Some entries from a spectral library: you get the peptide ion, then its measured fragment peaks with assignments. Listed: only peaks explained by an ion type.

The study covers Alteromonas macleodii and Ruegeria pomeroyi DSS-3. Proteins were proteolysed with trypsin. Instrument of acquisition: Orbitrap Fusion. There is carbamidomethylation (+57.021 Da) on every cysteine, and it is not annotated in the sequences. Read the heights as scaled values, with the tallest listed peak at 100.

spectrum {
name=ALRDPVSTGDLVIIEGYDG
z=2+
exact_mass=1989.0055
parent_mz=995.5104
n | m/z (Th) | I(rel) | label
:--- | :--- | :--- | :---
1 | 173.056 | 6 | y2-H2O
2 | 187.071 | 11 | int. EG
3 | 191.066 | 34 | y2
4 | 193.097 | 30 | int. GY-CO
5 | 199.181 | 18 | int. II-CO
6 | 213.160 | 8 | int. LV
7 | 215.138 | 13 | int. IE-CO
8 | 221.092 | 20 | int. GY
9 | 227.175 | 21 | int. II
10 | 243.133 | 32 | int. IE
11 | 279.097 | 21 | int. YD
12 | 300.155 | 26 | int. IEG
13 | 332.123 | 17 | int. EGY-H2O
14 | 336.119 | 23 | y3-H2O
15 | 341.230 | 12 | b3
16 | 350.134 | 16 | int. EGY
17 | 354.129 | 15 | y3
18 | 356.218 | 8 | int. IIE
19 | 361.135 | 8 | int. STGD
20 | 393.142 | 6 | y4-H2O
21 | 411.148 | 10 | y4
22 | 413.240 | 8 | int. IIEG
23 | 456.257 | 29 | b4
24 | 463.221 | 12 | int. IEGY
25 | 465.161 | 15 | int. EGYD
26 | 506.758 | 36 | b10++
27 | 540.192 | 20 | y5
28 | 563.298 | 52 | b11++
29 | 603.827 | 6 | b12-H2O++
30 | 612.833 | 38 | b12++
31 | 624.384 | 11 | a6
32 | 652.378 | 40 | b6
33 | 653.276 | 19 | y6
34 | 669.371 | 12 | b13++
35 | 739.409 | 11 | b7
36 | 840.458 | 7 | b8
37 | 1012.504 | 80 | b10
38 | 1125.590 | 54 | b11
39 | 1196.657 | 37 | a12
40 | 1224.658 | 100 | b12
41 | 1309.745 | 38 | a13
42 | 1337.741 | 79 | b13
43 | 1422.837 | 23 | a14
44 | 1423.832 | 25 | a14 isotope
45 | 1450.827 | 39 | b14
46 | 1579.879 | 22 | b15
47 | 1636.889 | 13 | b16
}
Assignment confidence: 99%

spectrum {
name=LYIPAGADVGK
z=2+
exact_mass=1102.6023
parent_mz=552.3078
n | m/z (Th) | I(rel) | label
:--- | :--- | :--- | :---
1 | 169.097 | 7 | int. PA
2 | 183.149 | 1 | int. IP-CO
3 | 186.123 | 2 | y2-H2O
4 | 187.107 | 2 | y2-NH3
5 | 204.134 | 11 | y2
6 | 211.144 | 2 | int. IP
7 | 226.118 | 5 | int. PAG
8 | 244.092 | 3 | int. GAD
9 | 249.159 | 100 | a2
10 | 277.154 | 79 | b2
11 | 297.155 | 7 | int. PAGA
12 | 303.202 | 13 | y3
13 | 315.129 | 3 | int. AGAD
14 | 343.161 | 2 | int. GADV
15 | 357.692 | 27 | y8++
16 | 390.237 | 2 | b3
17 | 412.182 | 32 | int. PAGAD
18 | 414.236 | 1 | y9++
19 | 418.229 | 7 | y4
20 | 489.267 | 2 | y5
21 | 511.250 | 10 | int. PAGADV
22 | 546.287 | 16 | y6
23 | 617.324 | 14 | y7
24 | 696.366 | 5 | y8-H2O
25 | 714.377 | 84 | y8
26 | 827.460 | 10 | y9
27 | 990.523 | 2 | y10
}
Assignment confidence: 99%

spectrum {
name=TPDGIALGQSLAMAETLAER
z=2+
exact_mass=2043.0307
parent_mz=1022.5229
n | m/z (Th) | I(rel) | label
:--- | :--- | :--- | :---
1 | 171.113 | 12 | a2
2 | 175.119 | 19 | y1
3 | 183.113 | 3 | int. SL-H2O
4 | 185.129 | 3 | int. IA
5 | 199.108 | 4 | b2
6 | 201.123 | 5 | int. SL
7 | 213.087 | 12 | int. PD
8 | 242.150 | 10 | int. GIA
9 | 270.108 | 16 | int. PDG
10 | 286.141 | 3 | a3
11 | 287.135 | 12 | y2-NH3
12 | 296.124 | 5 | b3-H2O
13 | 314.134 | 4 | b3
14 | 353.144 | 5 | b4-H2O
15 | 357.177 | 3 | int. DGIA
16 | 371.156 | 33 | b4
17 | 375.198 | 3 | y3
18 | 383.192 | 11 | int. PDGI
19 | 454.230 | 5 | int. PDGIA
20 | 456.245 | 37 | a5
21 | 466.230 | 10 | b5-H2O
22 | 484.241 | 25 | b5
23 | 527.283 | 4 | a6
24 | 537.268 | 23 | b6-H2O
25 | 555.280 | 19 | b6
26 | 567.315 | 3 | int. PDGIAL
27 | 589.330 | 14 | y5
28 | 640.366 | 4 | a7
29 | 650.350 | 12 | b7-H2O
30 | 668.358 | 5 | b7
31 | 707.370 | 4 | b8-H2O
32 | 718.367 | 4 | y6
33 | 789.409 | 14 | y7
34 | 920.452 | 19 | y8
35 | 940.470 | 3 | b10
36 | 991.489 | 30 | y9
37 | 1014.019 | 4 | parent-NH3++
38 | 1104.575 | 14 | y10
39 | 1191.607 | 37 | y11
40 | 1319.670 | 17 | y12
41 | 1376.684 | 100 | y13
42 | 1489.773 | 56 | y14
43 | 1560.802 | 57 | y15
}
Assignment confidence: 99%

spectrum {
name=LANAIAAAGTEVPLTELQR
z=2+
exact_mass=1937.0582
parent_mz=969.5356
n | m/z (Th) | I(rel) | label
:--- | :--- | :--- | :---
1 | 157.133 | 6 | a2
2 | 158.092 | 6 | y1-NH3
3 | 175.119 | 14 | y1
4 | 185.128 | 12 | b2
5 | 186.087 | 17 | int. AN
6 | 211.144 | 5 | int. PL
7 | 215.138 | 5 | int. LT
8 | 256.165 | 8 | int. AIA
9 | 257.124 | 16 | int. ANA
10 | 271.176 | 5 | a3
11 | 299.171 | 48 | b3
12 | 303.178 | 5 | y2
13 | 327.202 | 8 | int. AIAA
14 | 342.213 | 20 | a4
15 | 353.180 | 15 | b4-NH3
16 | 370.207 | 68 | b4
17 | 416.261 | 14 | y3
18 | 455.297 | 11 | a5
19 | 466.263 | 8 | b5-NH3
20 | 483.292 | 11 | b5
21 | 537.301 | 10 | b6-NH3
22 | 545.300 | 6 | y4
23 | 554.326 | 12 | b6
24 | 608.341 | 13 | b7-NH3
25 | 625.365 | 7 | b7
26 | 646.353 | 8 | y5
27 | 679.378 | 6 | b8-NH3
28 | 696.406 | 6 | b8
29 | 839.463 | 6 | y7-NH3
30 | 856.487 | 75 | y7
31 | 955.557 | 33 | y8
32 | 1084.597 | 22 | y9
33 | 1185.646 | 26 | y10
34 | 1224.656 | 9 | y11-H2O
35 | 1242.666 | 100 | y11
36 | 1296.688 | 5 | y12-NH3
37 | 1313.703 | 68 | y12
38 | 1367.723 | 4 | y13-NH3
39 | 1384.741 | 60 | y13
40 | 1455.776 | 99 | y14
41 | 1568.862 | 17 | y15
}
Assignment confidence: 99%

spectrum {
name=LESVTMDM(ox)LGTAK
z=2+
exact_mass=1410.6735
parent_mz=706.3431
n | m/z (Th) | I(rel) | label
:--- | :--- | :--- | :---
1 | 159.112 | 23 | int. SV-CO
2 | 187.109 | 9 | int. SV
3 | 199.071 | 6 | int. ES-H2O
4 | 201.123 | 15 | y2-NH3
5 | 215.139 | 100 | a2
6 | 217.081 | 6 | int. ES
7 | 218.149 | 8 | y2
8 | 243.133 | 71 | b2
9 | 263.069 | 6 | int. DM(ox)
10 | 270.145 | 6 | int. SVT-H2O
11 | 288.154 | 6 | int. SVT
12 | 302.170 | 15 | a3
13 | 312.154 | 50 | b3-H2O
14 | 319.198 | 6 | y3
15 | 330.164 | 26 | b3
16 | 348.121 | 7 | int. TMD
17 | 376.220 | 17 | y4
18 | 411.222 | 6 | b4-H2O
19 | 489.300 | 10 | y5
20 | 572.339 | 9 | y6-CH4SO
21 | 636.338 | 12 | y6
22 | 687.362 | 12 | y7-CH4SO
23 | 751.363 | 23 | y7
24 | 818.408 | 11 | y8-CH4SO
25 | 882.407 | 18 | y8
26 | 919.454 | 37 | y9-CH4SO
27 | 965.438 | 6 | y9-H2O
28 | 983.452 | 46 | y9
29 | 1018.522 | 8 | y10-CH4SO
30 | 1082.519 | 8 | y10
31 | 1105.554 | 27 | y11-CH4SO
32 | 1169.553 | 26 | y11
}
Assignment confidence: 99%